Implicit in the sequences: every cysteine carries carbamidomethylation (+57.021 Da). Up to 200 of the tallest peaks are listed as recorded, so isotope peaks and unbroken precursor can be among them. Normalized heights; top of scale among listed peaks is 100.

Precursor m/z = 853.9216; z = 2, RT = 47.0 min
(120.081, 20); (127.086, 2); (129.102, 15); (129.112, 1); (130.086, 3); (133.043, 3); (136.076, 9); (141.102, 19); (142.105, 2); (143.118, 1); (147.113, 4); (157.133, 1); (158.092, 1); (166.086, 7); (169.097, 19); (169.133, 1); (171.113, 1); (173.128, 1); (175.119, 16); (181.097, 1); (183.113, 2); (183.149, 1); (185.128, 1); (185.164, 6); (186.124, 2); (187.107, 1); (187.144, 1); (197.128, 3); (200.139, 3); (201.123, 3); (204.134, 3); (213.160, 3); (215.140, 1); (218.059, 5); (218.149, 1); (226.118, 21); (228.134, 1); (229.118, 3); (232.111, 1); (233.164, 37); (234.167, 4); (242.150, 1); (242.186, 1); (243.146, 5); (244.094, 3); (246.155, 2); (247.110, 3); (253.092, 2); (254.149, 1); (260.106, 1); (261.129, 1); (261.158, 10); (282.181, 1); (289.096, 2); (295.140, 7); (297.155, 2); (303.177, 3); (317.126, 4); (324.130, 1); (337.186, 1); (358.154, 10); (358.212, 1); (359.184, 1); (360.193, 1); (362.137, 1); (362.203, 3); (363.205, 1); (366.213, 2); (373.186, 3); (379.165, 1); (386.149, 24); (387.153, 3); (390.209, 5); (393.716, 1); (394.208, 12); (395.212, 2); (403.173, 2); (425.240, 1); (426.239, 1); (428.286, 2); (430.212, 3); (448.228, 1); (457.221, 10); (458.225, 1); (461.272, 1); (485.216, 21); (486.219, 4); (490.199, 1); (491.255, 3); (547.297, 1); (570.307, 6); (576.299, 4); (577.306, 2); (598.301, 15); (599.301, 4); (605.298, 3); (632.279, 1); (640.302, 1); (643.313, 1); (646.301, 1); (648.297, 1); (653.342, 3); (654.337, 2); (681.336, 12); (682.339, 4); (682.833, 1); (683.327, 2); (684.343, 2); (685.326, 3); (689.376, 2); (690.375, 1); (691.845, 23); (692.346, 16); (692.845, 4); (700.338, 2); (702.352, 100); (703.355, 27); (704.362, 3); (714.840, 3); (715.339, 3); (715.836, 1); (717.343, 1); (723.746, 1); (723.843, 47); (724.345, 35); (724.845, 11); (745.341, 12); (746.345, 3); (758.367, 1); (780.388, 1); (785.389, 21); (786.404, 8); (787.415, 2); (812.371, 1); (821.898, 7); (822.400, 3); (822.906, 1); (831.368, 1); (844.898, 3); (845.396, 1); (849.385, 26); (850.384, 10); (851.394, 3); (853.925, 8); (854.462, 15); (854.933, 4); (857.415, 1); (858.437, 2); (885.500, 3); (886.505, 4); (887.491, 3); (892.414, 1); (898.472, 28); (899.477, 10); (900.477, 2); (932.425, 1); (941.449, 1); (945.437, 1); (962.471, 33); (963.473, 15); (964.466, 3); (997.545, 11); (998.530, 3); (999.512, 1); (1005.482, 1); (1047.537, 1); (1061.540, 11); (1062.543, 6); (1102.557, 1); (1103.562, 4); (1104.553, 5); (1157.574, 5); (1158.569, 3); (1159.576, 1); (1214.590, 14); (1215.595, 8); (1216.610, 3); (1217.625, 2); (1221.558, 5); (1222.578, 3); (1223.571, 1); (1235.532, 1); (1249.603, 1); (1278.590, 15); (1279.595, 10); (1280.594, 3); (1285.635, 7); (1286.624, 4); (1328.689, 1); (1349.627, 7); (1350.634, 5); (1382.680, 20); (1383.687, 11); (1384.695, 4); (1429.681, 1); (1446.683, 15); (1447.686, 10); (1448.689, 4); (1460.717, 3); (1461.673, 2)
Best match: FIPAGCVLM(ox)PNTSGAR
Match probability: 99%
Mods: oxidation on M9; Precursor mass error: +0.4 ppm; Intensity explained: 74%; Species: Moorella thermoacetica; Precursor neutral mass: 1705.829 Da; Residues whose order the peaks leave open: none
Assigned peaks: y7 = 702.35, y14++ = 723.84, a2 = 233.16, y14++ isotope = 724.35, y9 = 962.47, y9-CH4SO = 898.47, y7 isotope = 703.36, y8 = 849.39, internal PAGC = 386.15, y14-CH4SO++ = 691.85, internal PAG = 226.12, y8-CH4SO = 785.39, internal PAGCV = 485.22, Imm-F = 120.08, y14-CH4SO = 1382.68, internal PA-CO = 141.10, internal PA = 169.10, y14-CH4SO++ isotope = 692.35, y1 = 175.12, y14 = 1446.68, internal PAGCVL = 598.30, y9 isotope = 963.47, y12 = 1278.59, y12-CH4SO = 1214.59, y14++ 2nd isotope = 724.85, y10 = 1061.54, y10-CH4SO = 997.55, y14-CH4SO isotope = 1383.69, b2 = 261.16, y9-CH4SO isotope = 899.48, y8 isotope = 850.38, y14 isotope = 1447.69, y12 isotope = 1279.60, y12-CH4SO isotope = 1215.60, p++ = 853.93, y13 = 1349.63, y13-CH4SO = 1285.64, y10 isotope = 1062.54, internal VL-CO = 185.16, y4 = 390.21, y11 = 1221.56, b2-H2O = 243.15, internal GC = 218.06, y11-CH4SO = 1157.57, y13 isotope = 1350.63, internal GCV = 317.13, internal PAGCVL isotope = 599.30, y14-CH4SO++ 2nd isotope = 692.85, internal PAGCV isotope = 486.22, a2 isotope = 234.17, y14-CH4SO 2nd isotope = 1384.70, y14 2nd isotope = 1448.69, y7 2nd isotope = 704.36, y3 = 303.18, Imm-C(cam) = 133.04, y14-H2O++ isotope = 715.34, internal VL = 213.16, y7-NH3 = 685.33, y11-CH4SO isotope = 1158.57, y4-NH3 = 373.19, internal GCVL = 430.21, internal PAGC isotope = 387.15, y8 2nd isotope = 851.39, y12 2nd isotope = 1280.59, y6 = 605.30, y5 = 491.26, y14-H2O++ = 714.84, internal AGC = 289.10, y9-CH4SO 2nd isotope = 900.48, y2 = 246.16, y7-H2O = 684.34, internal PA-CO isotope = 142.11, b14 = 1461.67, internal CV-CO = 232.11, internal IPA = 282.18, y14-H2O++ 2nd isotope = 715.84, y15++ = 780.39, b3 = 358.21, b6 = 646.30, Imm-R = 129.11, y1-NH3 = 158.09, y8-H2O = 831.37, y9-NH3 = 945.44, internal CV = 260.11, b9 = 1005.48, y11-CH4SO 2nd isotope = 1159.58, internal VLM(ox) = 360.19

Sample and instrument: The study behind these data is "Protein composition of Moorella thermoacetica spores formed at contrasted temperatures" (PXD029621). The analysed material came from Moorella thermoacetica ATCC 39073. Recorded for this sample: strain: ATCC 39073; material: spores; treatment: sporulation at 55 °C; medium: meat liver agar; extract: total spore protein extract. Cleaved with trypsin. The peptide ions were fragmented by HCD; the mass spectrometer was Exactive Plus.